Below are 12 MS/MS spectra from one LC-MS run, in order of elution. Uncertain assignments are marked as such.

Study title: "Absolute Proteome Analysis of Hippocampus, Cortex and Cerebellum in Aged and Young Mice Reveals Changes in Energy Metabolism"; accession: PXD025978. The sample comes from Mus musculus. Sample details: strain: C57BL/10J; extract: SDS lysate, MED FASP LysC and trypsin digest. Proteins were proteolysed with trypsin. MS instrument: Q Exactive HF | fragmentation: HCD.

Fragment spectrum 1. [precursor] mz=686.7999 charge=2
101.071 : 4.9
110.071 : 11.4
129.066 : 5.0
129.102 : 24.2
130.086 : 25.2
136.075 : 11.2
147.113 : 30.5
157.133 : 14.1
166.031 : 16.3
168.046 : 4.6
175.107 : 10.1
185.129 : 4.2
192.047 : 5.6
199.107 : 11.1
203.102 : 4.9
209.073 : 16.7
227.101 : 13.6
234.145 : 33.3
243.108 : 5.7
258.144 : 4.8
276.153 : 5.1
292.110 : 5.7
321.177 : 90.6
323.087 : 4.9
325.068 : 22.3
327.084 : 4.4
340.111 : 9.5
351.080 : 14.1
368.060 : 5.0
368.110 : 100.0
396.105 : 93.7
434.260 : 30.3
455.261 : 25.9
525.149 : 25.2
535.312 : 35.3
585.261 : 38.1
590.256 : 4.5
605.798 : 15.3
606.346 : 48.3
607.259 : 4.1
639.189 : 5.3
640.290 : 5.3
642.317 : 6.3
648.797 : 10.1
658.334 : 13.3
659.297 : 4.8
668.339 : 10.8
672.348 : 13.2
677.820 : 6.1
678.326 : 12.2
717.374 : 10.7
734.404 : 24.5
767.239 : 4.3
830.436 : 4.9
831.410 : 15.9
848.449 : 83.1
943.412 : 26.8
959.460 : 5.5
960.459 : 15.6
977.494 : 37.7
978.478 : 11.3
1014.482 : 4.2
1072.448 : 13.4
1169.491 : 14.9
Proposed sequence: none found

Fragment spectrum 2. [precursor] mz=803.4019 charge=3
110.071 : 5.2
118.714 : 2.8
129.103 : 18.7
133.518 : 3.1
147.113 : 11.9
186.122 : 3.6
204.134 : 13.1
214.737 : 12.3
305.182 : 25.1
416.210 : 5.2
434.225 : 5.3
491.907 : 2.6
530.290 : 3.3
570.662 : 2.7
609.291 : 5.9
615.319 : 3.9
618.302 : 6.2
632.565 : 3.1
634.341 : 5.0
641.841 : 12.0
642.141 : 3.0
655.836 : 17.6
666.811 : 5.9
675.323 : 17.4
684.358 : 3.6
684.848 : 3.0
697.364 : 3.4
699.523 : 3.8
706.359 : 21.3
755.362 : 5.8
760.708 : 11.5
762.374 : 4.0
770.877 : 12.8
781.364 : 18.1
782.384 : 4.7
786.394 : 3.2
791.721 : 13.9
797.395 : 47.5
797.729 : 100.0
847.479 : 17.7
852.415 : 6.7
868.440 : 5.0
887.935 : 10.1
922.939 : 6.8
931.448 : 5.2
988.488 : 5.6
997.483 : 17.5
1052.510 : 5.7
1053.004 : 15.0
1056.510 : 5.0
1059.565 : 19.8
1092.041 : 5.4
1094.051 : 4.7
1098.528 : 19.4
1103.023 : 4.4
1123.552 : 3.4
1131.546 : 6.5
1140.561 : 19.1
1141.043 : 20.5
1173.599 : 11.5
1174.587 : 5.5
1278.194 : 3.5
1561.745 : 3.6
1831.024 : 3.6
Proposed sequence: KPAPRAPEPN(+0.98)NHTEYASIETGK
Confidence: probable, 95%
Other contenders: none
Modifications: deamidation on N10
Formula: C104H162N30O36
Theoretical neutral mass: 2407.1768 Da
Fragment assignments: [(797.729, "parent-NH3+++"), (797.395, "parent-H2O+++"), (305.182, "y3+"), (706.359, "b13++"), (1059.565, "b10+"), (1098.528, "y10+"), (1140.561, "y21++"), (129.103, "y1-H2O+"), (781.364, "y14++"), (847.479, "b8+"), (655.836, "b12++"), (997.483, "y9+"), (675.323, "y12++"), (204.134, "y2+"), (770.877, "b14++"), (147.113, "y1+"), (760.708, "y21+++"), (1173.599, "b11+"), (887.935, "b16++"), (922.939, "b17-NH3++"), (852.415, "b15++"), (1131.546, "b21++"), (618.302, "y11++"), (609.291, "y11-H2O++"), (666.811, "y12-NH3++"), (1052.510, "b19++"), (1092.041, "y20++"), (434.225, "y4+"), (931.448, "b17++"), (110.071, "immonium H"), (416.210, "y4-H2O+"), (868.440, "y8+"), (634.341, "y6+"), (1056.510, "y19++"), (1103.023, "b20++"), (762.374, "b14-NH3++"), (186.122, "y2-H2O+"), (697.364, "b13-H2O++"), (530.290, "b10++")]

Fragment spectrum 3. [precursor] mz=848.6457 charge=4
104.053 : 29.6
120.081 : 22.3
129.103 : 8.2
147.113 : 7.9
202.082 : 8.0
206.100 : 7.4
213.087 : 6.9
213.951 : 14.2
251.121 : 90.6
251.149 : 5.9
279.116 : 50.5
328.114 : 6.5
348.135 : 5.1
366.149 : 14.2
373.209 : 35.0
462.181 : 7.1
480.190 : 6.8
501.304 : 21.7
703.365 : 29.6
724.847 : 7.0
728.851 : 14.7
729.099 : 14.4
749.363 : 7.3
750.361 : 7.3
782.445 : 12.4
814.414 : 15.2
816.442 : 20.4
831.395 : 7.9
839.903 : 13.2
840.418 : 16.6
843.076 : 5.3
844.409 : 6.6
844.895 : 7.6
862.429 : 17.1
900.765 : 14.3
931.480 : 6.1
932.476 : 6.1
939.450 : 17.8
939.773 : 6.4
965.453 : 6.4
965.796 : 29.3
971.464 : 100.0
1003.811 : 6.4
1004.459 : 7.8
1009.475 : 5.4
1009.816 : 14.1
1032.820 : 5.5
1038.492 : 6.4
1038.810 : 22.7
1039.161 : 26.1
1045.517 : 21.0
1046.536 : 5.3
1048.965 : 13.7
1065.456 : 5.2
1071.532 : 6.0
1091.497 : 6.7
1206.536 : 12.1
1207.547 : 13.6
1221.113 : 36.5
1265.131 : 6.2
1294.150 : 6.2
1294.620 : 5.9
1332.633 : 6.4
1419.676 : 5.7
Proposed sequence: MFSNPDN(+0.98)GSPAMTHRNLTSSSLNDISDKPEK
Confidence: probable, 85%
Other contenders: none
Modifications: deamidation on N7
Formula: C140H223N41O53S2
Theoretical neutral mass: 3390.5456 Da
Organism: Mus musculus
Fragment assignments: [(971.464, "y27+++"), (251.121, "a2+"), (279.116, "b2+"), (1221.113, "y22++"), (373.209, "y3+"), (703.365, "y6+"), (104.053, "immonium M"), (120.081, "immonium F"), (501.304, "y4+"), (1045.517, "y9+"), (816.442, "y7+"), (862.429, "y24+++"), (814.414, "y22+++"), (900.765, "y25+++"), (366.149, "b3+"), (1009.816, "y28+++ M+1"), (129.103, "y1-H2O+"), (202.082, "internal-SN"), (147.113, "y1+"), (462.181, "b4-H2O+"), (213.087, "internal-PD"), (480.190, "b4+"), (328.114, "internal-PDN(+0.98)"), (1038.492, "y29+++"), (932.476, "y8+ M+1"), (931.480, "y8+"), (1071.532, "y19++"), (1419.676, "y13+"), (1009.475, "y28+++"), (1065.456, "b20-NH3++"), (348.135, "b3-H2O+")]

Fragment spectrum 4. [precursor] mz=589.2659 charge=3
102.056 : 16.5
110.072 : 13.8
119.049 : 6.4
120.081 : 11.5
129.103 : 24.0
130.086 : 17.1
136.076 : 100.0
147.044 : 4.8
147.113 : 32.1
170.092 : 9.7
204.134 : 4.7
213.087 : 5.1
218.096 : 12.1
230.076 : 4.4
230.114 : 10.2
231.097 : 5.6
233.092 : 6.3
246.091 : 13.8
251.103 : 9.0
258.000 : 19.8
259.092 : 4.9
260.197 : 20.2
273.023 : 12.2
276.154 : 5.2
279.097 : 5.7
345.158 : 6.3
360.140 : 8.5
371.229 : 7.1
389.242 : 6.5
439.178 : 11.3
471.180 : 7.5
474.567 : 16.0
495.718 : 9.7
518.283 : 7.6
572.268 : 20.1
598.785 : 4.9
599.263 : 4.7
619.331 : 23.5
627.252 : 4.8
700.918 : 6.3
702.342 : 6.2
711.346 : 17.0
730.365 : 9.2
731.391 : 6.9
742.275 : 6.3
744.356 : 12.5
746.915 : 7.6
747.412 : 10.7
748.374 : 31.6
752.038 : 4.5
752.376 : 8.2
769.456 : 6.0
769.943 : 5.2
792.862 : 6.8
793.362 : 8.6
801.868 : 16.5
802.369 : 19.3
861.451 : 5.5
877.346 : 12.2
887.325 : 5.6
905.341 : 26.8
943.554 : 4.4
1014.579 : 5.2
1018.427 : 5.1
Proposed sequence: YDTD(-18.01)HSGFIETEELK
Confidence: uncertain, 45%
Other contenders: YDT(-18.01)DHSGFIETEELK - outside chance, 25%; YDTDHS(-18.01)GFIETEELK - outside chance, 15%
The site of the modification is ambiguous.
Organism: Mus musculus
Fragment assignments, taking the likeliest candidate: [(136.076, "immonium Y"), (147.113, "y1+"), (748.374, "y6+"), (905.341, "b8+"), (129.103, "y1-H2O+"), (619.331, "y5+"), (260.197, "y2+"), (802.369, "y14++ M+1"), (130.086, "y1-NH3+"), (102.056, "immonium E"), (801.868, "y14++"), (110.072, "immonium H"), (744.356, "y13++"), (877.346, "a8+"), (120.081, "immonium F"), (730.365, "y6-H2O+"), (251.103, "a2+"), (793.362, "y14-NH3++"), (360.140, "internal-ETE"), (518.283, "y4+"), (371.229, "y3-H2O+"), (792.862, "y14-H2O++"), (389.242, "y3+"), (279.097, "b2+"), (887.325, "b8-H2O+"), (231.097, "internal-ET"), (861.451, "y7+"), (213.087, "internal-ET-H2O"), (1018.427, "b9+"), (259.092, "internal-EE")]

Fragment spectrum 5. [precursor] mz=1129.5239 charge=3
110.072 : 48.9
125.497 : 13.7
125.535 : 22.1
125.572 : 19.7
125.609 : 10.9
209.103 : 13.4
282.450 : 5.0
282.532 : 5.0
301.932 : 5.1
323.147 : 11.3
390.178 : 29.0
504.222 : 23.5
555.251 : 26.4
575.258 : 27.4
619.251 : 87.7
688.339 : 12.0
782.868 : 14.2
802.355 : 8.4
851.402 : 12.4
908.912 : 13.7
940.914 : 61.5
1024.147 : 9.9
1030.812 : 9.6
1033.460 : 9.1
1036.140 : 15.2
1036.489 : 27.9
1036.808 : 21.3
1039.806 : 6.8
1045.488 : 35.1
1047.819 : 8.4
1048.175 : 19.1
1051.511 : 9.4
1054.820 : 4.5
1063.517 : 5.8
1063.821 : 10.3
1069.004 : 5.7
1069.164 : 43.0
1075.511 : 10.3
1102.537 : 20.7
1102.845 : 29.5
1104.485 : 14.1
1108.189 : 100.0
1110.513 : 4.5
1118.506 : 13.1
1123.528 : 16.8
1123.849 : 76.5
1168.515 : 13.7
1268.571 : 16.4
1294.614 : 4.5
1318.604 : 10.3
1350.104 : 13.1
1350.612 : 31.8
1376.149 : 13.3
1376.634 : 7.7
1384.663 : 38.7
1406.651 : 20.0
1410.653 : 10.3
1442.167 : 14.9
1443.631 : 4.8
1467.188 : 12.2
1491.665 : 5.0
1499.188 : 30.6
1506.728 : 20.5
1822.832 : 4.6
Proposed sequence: RAEM(+15.99)N(+0.98)GLAAQGRYEGSGDGGAAAQSLYIANHAY
Confidence: probable, 85%
Other contenders: none
Modifications: oxidation on M4 and deamidation on N5
Formula: C142H216N44O51S
Theoretical neutral mass: 3385.5382 Da
Organism: Mus musculus
Fragment assignments: [(1108.189, "parent-CH4SO+++"), (619.251, "b5+"), (1123.849, "parent-NH3+++"), (940.914, "b18++"), (110.072, "immonium H"), (1384.663, "y28++"), (1350.612, "b27++ M+1"), (1499.188, "b30++"), (390.178, "y3+"), (575.258, "y5+"), (555.251, "b5-CH4SO+"), (504.222, "b4+"), (1506.728, "y15+"), (1406.651, "b28++"), (1123.528, "parent-H2O+++"), (1268.571, "b26++"), (1442.167, "b29++"), (782.868, "b14++"), (1104.485, "b23++"), (1168.515, "b24++"), (209.103, "internal-HA"), (1376.149, "y28-NH3++"), (1350.104, "b27++"), (851.402, "y7+"), (688.339, "y6+"), (323.147, "internal-ANH"), (1051.511, "y9+"), (1033.460, "b21++"), (802.355, "b15-H2O++"), (1822.832, "y19+")]

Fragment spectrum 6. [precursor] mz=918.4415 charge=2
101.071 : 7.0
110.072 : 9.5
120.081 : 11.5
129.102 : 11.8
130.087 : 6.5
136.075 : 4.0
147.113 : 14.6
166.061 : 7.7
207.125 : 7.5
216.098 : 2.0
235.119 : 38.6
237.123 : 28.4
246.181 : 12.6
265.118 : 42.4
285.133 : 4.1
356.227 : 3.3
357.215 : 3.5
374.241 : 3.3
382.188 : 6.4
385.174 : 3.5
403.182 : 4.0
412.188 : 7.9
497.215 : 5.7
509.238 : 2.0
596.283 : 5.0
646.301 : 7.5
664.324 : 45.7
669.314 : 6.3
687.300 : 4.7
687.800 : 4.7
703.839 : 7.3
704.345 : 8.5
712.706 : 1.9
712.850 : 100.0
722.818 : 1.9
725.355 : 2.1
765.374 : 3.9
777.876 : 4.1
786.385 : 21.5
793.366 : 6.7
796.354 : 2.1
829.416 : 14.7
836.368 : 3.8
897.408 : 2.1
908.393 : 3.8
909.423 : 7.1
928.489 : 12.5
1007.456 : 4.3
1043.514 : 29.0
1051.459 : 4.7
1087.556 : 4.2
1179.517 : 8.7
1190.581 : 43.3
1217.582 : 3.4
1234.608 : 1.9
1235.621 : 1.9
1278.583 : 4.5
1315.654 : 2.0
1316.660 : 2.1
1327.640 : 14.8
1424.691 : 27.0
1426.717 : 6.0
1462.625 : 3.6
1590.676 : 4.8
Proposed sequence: TYFPHFDVSH(+15.99)GSAQVK
Confidence: favoured, 70%
Other contenders: none
Fragment assignments: [(712.850, "y13++"), (664.324, "y12++"), (1190.581, "y11+"), (265.118, "b2+"), (235.119, "internal-PH"), (1043.514, "y10+"), (237.123, "a2+"), (1424.691, "y13+"), (786.385, "y14++"), (1327.640, "y12+"), (829.416, "y8+"), (147.113, "y1+"), (246.181, "y2+"), (928.489, "y9+"), (129.102, "y1-H2O+"), (120.081, "immonium F"), (110.072, "immonium H"), (704.345, "y13-H2O++ M+1"), (412.188, "b3+"), (646.301, "b5+"), (207.125, "internal-PH-CO"), (703.839, "y13-H2O++"), (101.071, "immonium Q"), (793.366, "b6+"), (130.087, "y1-NH3+"), (382.188, "internal-FPH"), (497.215, "internal-PHFD"), (596.283, "internal-PHFDV"), (687.800, "b12-H2O++ M+1"), (687.300, "b12-H2O++"), (1007.456, "b8+"), (777.876, "y14-NH3++"), (285.133, "internal-HF"), (136.075, "immonium Y"), (765.374, "a6+"), (908.393, "b7+"), (357.215, "y3-NH3+"), (356.227, "y3-H2O+"), (374.241, "y3+"), (725.355, "y7-NH3+"), (216.098, "internal-GSA"), (509.238, "b4+"), (722.818, "b13-H2O++")]

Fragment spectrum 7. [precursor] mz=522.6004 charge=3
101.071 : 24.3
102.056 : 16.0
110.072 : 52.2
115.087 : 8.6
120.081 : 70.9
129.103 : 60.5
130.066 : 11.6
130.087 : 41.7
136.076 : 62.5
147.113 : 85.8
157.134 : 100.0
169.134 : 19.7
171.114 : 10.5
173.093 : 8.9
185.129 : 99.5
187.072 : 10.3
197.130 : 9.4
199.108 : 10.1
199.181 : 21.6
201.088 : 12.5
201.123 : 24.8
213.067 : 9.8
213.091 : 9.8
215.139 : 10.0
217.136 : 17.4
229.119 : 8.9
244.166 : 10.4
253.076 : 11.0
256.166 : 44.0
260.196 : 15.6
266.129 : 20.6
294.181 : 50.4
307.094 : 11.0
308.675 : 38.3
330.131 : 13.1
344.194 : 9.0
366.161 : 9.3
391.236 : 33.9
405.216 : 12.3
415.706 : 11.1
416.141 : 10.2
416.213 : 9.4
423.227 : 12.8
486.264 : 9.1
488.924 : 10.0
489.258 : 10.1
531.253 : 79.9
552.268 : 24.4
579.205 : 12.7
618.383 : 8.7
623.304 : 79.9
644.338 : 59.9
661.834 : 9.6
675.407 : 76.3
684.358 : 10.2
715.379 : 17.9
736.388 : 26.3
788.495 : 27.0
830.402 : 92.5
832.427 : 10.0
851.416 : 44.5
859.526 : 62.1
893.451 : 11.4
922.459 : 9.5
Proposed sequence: TGRTDIAN(+0.98)LAEEFK
Confidence: secure, 99%
Other contenders: none
Modifications: deamidation on N8
Formula: C67H108N18O25
Theoretical neutral mass: 1564.7733 Da
Organism: Mus musculus
Fragment assignments: [(157.134, "internal-IA-CO"), (185.129, "internal-IA"), (830.402, "b8+"), (147.113, "y1+"), (531.253, "b5+"), (623.304, "y5+"), (120.081, "immonium F"), (129.103, "y1-H2O+"), (644.338, "b6+"), (294.181, "y2+"), (851.416, "y7+"), (130.087, "y1-NH3+"), (736.388, "y6+"), (201.123, "internal-DI-CO"), (552.268, "y4+"), (266.129, "b5++"), (715.379, "b7+"), (102.056, "immonium E"), (330.131, "internal-AEE"), (423.227, "y3+"), (201.088, "internal-AE"), (405.216, "y3-H2O+"), (415.706, "b8++"), (187.072, "internal-AN(+0.98)"), (922.459, "y8+"), (486.264, "internal-RTDI"), (173.093, "internal-AE-CO"), (229.119, "internal-DI")]

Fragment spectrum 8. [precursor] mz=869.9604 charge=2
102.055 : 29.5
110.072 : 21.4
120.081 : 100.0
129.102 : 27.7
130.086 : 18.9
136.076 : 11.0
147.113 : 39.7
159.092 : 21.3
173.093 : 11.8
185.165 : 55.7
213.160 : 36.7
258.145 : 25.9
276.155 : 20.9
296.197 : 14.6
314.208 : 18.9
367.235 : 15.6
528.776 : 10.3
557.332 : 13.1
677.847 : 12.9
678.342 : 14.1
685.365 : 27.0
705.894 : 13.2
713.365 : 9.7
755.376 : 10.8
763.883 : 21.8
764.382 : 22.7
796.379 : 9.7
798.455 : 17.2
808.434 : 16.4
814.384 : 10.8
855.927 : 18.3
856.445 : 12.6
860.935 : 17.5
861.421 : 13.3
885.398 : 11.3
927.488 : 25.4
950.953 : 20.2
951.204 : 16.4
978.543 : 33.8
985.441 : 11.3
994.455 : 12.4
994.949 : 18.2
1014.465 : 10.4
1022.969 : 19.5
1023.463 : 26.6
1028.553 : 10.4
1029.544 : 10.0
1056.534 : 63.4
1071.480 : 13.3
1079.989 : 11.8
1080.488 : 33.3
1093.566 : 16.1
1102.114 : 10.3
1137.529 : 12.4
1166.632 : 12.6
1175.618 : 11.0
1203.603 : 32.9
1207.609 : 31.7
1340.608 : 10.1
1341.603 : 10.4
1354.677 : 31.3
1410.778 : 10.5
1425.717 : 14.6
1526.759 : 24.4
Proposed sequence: VITAFNDGLNHLD(-18.01)SLK
Confidence: favoured, 65%
Other contenders: VITAFNDGLNHLDS(-18.01)LK - outside chance, 20%
The site of the modification is ambiguous.
Fragment assignments, taking the likeliest candidate: [(120.081, "immonium F"), (185.165, "a2+"), (147.113, "y1+"), (213.160, "b2+"), (978.543, "y9+"), (1207.609, "y11+"), (1354.677, "y12+"), (129.102, "y1-H2O+"), (1526.759, "y14+"), (764.382, "y14++ M+1"), (763.883, "y14++"), (110.072, "immonium H"), (130.086, "y1-NH3+"), (314.208, "b3+"), (808.434, "y7+"), (1093.566, "y10+"), (367.235, "b4-H2O+"), (296.197, "b3-H2O+"), (1425.717, "y13+"), (557.332, "y5+"), (677.847, "y12++"), (173.093, "internal-TA"), (755.376, "y14-NH3++"), (713.365, "y13++")]

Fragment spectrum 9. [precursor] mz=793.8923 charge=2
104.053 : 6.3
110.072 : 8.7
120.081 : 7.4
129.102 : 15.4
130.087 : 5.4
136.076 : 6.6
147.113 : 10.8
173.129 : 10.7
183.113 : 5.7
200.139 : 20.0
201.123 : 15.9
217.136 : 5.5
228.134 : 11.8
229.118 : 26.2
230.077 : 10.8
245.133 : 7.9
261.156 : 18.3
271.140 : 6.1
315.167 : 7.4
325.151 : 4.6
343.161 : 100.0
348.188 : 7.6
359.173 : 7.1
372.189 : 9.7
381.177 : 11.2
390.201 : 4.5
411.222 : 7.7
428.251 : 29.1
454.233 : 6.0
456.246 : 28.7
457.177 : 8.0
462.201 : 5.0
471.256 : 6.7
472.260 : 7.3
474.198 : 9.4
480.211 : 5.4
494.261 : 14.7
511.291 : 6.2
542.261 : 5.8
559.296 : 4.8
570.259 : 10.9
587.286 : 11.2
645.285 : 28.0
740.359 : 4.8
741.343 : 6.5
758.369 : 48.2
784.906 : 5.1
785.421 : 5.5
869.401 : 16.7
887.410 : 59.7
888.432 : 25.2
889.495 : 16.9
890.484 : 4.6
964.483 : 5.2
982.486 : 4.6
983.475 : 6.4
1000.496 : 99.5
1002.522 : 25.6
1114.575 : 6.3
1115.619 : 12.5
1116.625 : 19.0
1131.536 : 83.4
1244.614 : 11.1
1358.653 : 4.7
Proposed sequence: LDNLMLELD(-18.01)GTENK
Confidence: uncertain, 55%
Other contenders: LDNLMLELDGT(-18.01)ENK - outside chance, 30%
The site of the modification is ambiguous.
Organism: Mus musculus
Fragment assignments, taking the likeliest candidate: [(343.161, "b3+"), (1000.496, "y9+"), (1131.536, "y10+"), (887.410, "y8+"), (758.369, "y7+"), (428.251, "a4+"), (456.246, "b4+"), (645.285, "y6+"), (229.118, "b2+"), (200.139, "internal-NL-CO"), (261.156, "y2+"), (869.401, "y8-H2O+"), (201.123, "a2+"), (129.102, "y1-H2O+"), (228.134, "internal-NL"), (587.286, "b5+"), (1244.614, "y11+"), (570.259, "b5-NH3+"), (230.077, "internal-DN"), (147.113, "y1+"), (372.189, "y3-H2O+"), (245.133, "internal-LM"), (315.167, "a3+"), (472.260, "internal-NLML"), (359.173, "internal-NLM"), (741.343, "y7-NH3+"), (983.475, "y9-NH3+"), (104.053, "immonium M"), (217.136, "internal-LM-CO"), (130.087, "y1-NH3+"), (740.359, "y7-H2O+"), (1358.653, "y12+"), (982.486, "y9-H2O+"), (325.151, "b3-H2O+"), (390.201, "y3+")]

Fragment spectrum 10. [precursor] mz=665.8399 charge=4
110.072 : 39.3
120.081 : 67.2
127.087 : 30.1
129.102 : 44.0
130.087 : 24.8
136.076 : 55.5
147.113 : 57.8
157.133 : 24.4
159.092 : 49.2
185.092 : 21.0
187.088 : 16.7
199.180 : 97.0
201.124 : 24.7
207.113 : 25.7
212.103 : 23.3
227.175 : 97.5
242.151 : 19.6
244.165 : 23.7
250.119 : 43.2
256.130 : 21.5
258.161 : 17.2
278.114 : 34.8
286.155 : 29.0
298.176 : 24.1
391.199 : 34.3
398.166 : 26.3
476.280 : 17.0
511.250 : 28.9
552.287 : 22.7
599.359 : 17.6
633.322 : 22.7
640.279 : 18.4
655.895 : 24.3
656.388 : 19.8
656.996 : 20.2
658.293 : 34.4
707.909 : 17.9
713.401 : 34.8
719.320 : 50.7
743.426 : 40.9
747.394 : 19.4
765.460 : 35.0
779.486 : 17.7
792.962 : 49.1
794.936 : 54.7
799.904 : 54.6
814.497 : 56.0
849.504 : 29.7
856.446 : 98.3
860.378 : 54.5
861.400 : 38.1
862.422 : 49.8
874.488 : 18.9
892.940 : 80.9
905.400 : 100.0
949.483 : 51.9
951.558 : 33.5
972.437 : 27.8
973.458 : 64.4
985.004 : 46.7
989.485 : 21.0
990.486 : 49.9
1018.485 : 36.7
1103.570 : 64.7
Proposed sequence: ANHSFTPNCVYDLFVHPRFGPIK at M+1
Confidence: probable, 90%
Other contenders: none
Modifications: none
Formula: C124H179N33O31S
Theoretical neutral mass: 2658.3165 Da
Organism: Mus musculus
Fragment assignments: [(120.081, "immonium F"), (147.113, "y1+"), (814.497, "y7+"), (136.076, "immonium Y"), (794.936, "y13++"), (129.102, "y1-H2O+"), (110.072, "immonium H"), (713.401, "y12++"), (658.293, "b6+"), (951.558, "y8+"), (130.087, "y1-NH3+"), (655.895, "y11++"), (640.279, "b6-H2O+"), (599.359, "y10++"), (476.280, "y8++")]

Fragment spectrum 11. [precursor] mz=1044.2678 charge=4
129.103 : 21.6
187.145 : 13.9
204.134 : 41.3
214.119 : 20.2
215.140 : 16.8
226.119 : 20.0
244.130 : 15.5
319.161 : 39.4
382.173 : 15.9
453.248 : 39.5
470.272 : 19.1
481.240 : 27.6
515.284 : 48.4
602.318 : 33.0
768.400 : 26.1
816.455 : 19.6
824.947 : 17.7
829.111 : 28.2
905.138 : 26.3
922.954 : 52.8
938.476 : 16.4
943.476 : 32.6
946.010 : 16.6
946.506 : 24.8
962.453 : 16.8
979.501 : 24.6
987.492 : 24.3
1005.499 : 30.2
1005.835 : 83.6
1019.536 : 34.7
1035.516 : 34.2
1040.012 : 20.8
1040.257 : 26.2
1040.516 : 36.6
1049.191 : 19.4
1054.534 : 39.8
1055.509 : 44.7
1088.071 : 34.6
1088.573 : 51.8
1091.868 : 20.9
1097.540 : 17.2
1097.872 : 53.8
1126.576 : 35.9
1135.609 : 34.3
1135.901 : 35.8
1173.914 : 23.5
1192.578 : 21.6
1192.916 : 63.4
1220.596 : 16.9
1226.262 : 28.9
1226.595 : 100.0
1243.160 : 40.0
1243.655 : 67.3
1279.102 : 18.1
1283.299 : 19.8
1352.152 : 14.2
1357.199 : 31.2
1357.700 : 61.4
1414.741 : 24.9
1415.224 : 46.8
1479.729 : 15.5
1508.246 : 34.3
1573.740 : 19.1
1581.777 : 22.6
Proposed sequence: GGVNGLTGDLEFGENGGNPNVHFEILGTNYGEELGRGVRK at M+1
Confidence: outside chance, 35%
Other contenders: GGVN(+0.98)GLTGDLEFGENGGNPNVHFEILGTNYGEELGRGVRK - outside chance, 10%; GGVNGLTGDLEFGEN(+0.98)GGNPNVHFEILGTNYGEELGRGVRK - outside chance, 10%
The extra dalton could be deamidation or an isotope peak.
Fragment assignments, taking the likeliest candidate: [(1243.655, "y22++ M+1"), (1357.700, "y25++ M+1"), (1088.573, "y19++ M+1"), (1243.160, "y22++"), (1019.536, "y18++"), (1088.071, "y19++"), (1357.199, "y25++"), (829.111, "y22+++"), (481.240, "b6-NH3+"), (905.138, "y25+++"), (768.400, "y14++"), (946.506, "y17++ M+1"), (129.103, "y1-H2O+"), (214.119, "b3+"), (824.947, "y15++"), (946.010, "y17++")]

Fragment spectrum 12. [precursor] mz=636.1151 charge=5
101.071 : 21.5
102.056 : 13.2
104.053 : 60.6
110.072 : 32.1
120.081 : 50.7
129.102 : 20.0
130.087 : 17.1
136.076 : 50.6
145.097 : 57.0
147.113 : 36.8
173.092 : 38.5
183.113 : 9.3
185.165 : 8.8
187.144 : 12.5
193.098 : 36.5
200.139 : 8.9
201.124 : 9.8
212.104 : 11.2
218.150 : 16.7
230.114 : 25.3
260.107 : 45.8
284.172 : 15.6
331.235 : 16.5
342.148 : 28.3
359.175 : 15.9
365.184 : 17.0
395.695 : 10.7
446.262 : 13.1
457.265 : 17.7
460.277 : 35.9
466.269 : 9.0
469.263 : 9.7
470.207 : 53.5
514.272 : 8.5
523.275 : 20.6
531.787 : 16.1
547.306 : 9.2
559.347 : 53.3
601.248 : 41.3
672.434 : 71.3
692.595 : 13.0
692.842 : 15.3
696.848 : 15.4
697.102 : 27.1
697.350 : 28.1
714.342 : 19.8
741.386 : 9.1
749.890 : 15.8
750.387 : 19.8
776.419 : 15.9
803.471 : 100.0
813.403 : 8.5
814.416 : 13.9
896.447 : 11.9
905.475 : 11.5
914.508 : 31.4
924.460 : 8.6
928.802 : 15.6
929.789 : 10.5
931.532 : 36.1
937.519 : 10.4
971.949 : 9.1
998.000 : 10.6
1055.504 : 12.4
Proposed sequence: TAGYPNVNIHN(+0.98)FTTSWRDGMAFNALIHK
Confidence: uncertain, 45%
Other contenders: TAGYPNVNIHNFTTSWRDGMAFN(+0.98)ALIHK - outside chance, 20%; TAGYPNVN(+0.98)IHNFTTSWRDGMAFNALIHK - outside chance, 10%; TAGYPN(+0.98)VNIHNFTTSWRDGMAFNALIHK - outside chance, 5%
The site of the modification is ambiguous.
Organism: Mus musculus
Fragment assignments, taking the likeliest candidate: [(104.053, "immonium M"), (145.097, "a2+"), (120.081, "immonium F"), (136.076, "immonium Y"), (260.107, "internal-GMA"), (173.092, "b2+"), (147.113, "y1+"), (110.072, "immonium H"), (230.114, "b3+"), (129.102, "y1-H2O+"), (457.265, "y8++"), (130.087, "y1-NH3+"), (928.802, "y24+++"), (284.172, "y2+"), (814.416, "y14-H2O++"), (1055.504, "y18++"), (896.447, "y23+++"), (212.104, "b3-H2O+"), (998.000, "y17++"), (971.949, "b17-H2O++"), (924.460, "y16++"), (514.272, "y9-NH3++")]